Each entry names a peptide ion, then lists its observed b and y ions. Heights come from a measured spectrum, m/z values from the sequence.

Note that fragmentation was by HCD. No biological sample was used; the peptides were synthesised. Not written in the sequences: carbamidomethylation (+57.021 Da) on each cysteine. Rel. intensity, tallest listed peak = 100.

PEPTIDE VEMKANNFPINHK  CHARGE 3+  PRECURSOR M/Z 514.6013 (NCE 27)
147.113 / 13% [y_1]
229.118 / 24% [b_2]
284.172 / 7% [y_2]
304.679 / 17% [y_5²⁺]
378.214 / 3% [y_6²⁺]
394.192 / 9% [b_7²⁺]
398.215 / 5% [y_3]
467.726 / 3% [b_8²⁺]
492.257 / 7% [y_8²⁺]
511.299 / 7% [y_4]
591.823 / 7% [y_10²⁺]
608.352 / 100% [y_5]
657.343 / 46% [y_11²⁺]
673.334 / 5% [b_6]
698.346 / 5% [b_12²⁺]
721.864 / 29% [y_12²⁺]
755.420 / 5% [y_6]
787.377 / 38% [b_7]
934.445 / 4% [b_8]
1054.543 / 5% [y_9]

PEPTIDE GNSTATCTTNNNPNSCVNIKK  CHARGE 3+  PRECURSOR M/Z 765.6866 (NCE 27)
147.113 / 10% [y_1]
172.072 / 25% [b_2]
259.104 / 14% [b_3]
275.208 / 12% [y_2]
360.151 / 18% [b_4]
381.221 / 59% [y_6²⁺]
431.188 / 10% [b_5]
530.284 / 48% [y_9²⁺]
701.349 / 10% [y_12²⁺]
751.873 / 25% [y_13²⁺]
802.396 / 34% [y_14²⁺]
882.412 / 69% [y_15²⁺]
932.936 / 100% [y_16²⁺]
962.509 / 11% [y_8]
968.454 / 85% [y_17²⁺]
1018.978 / 17% [y_18²⁺]
1059.562 / 61% [y_9]
1062.494 / 32% [y_19²⁺]
1173.604 / 12% [y_10]

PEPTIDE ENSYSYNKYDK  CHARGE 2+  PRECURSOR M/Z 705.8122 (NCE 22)
147.113 / 38% [y_1]
244.093 / 33% [b_2]
262.140 / 26% [y_2]
331.125 / 28% [b_3]
425.203 / 34% [y_3]
494.188 / 7% [b_4]
540.753 / 10% [y_8²⁺]
553.298 / 15% [y_4]
581.220 / 9% [b_5]
584.269 / 83% [y_9²⁺]
632.759 / 14% [b_10²⁺]
641.291 / 91% [y_10²⁺]
667.341 / 26% [y_5]
830.404 / 39% [y_6]
917.436 / 100% [y_7]
986.421 / 7% [b_8]
1080.500 / 44% [y_8]
1149.485 / 23% [b_9]
1167.532 / 61% [y_9]
1264.512 / 51% [b_10]

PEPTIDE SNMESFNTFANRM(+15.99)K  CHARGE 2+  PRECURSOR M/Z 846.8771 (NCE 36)
147.113 / 4% [y_1]
202.082 / 100% [b_2]
333.123 / 16% [b_3]
462.165 / 4% [b_4]
564.292 / 3% [y_4]
635.329 / 11% [y_5]
782.398 / 13% [y_6]
883.445 / 17% [y_7]
997.488 / 16% [y_8]
1144.557 / 9% [y_9]
1231.589 / 5% [y_10]

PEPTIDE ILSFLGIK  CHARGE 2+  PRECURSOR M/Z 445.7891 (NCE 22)
147.113 / 1% [y_1]
227.175 / 30% [b_2]
260.197 / 1% [y_2]
314.207 / 2% [b_3]
317.218 / 2% [y_3]
332.705 / 1% [y_6²⁺]
389.247 / 2% [y_7²⁺]
430.302 / 2% [y_4]
461.276 / 1% [b_4]
574.360 / 1% [b_5]
577.371 / 4% [y_5]
631.381 / 1% [b_6]
664.403 / 100% [y_6]
744.465 / 1% [b_7]
777.487 / 23% [y_7]

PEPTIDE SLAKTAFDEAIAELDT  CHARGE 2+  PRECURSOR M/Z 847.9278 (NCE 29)
120.066 / 7% [y_1]
201.123 / 19% [b_2]
235.092 / 23% [y_2]
272.160 / 5% [b_3]
348.177 / 16% [y_3]
400.255 / 6% [b_4]
417.721 / 1% [b_8²⁺]
477.219 / 8% [y_4]
482.243 / 26% [b_9²⁺]
501.303 / 8% [b_5]
517.761 / 66% [b_10²⁺]
548.256 / 11% [y_5]
572.340 / 13% [b_6]
574.303 / 44% [b_11²⁺]
609.822 / 30% [b_12²⁺]
661.340 / 4% [y_6]
674.343 / 11% [b_13²⁺]
719.409 / 13% [b_7]
730.885 / 1% [b_14²⁺]
732.377 / 1% [y_7]
788.399 / 1% [b_15²⁺]
834.436 / 18% [b_8]
963.478 / 16% [b_9]
1034.515 / 100% [b_10]
1147.599 / 45% [b_11]
1218.636 / 20% [b_12]
1347.679 / 27% [b_13]
1423.695 / 1% [y_13]
1460.763 / 4% [b_14]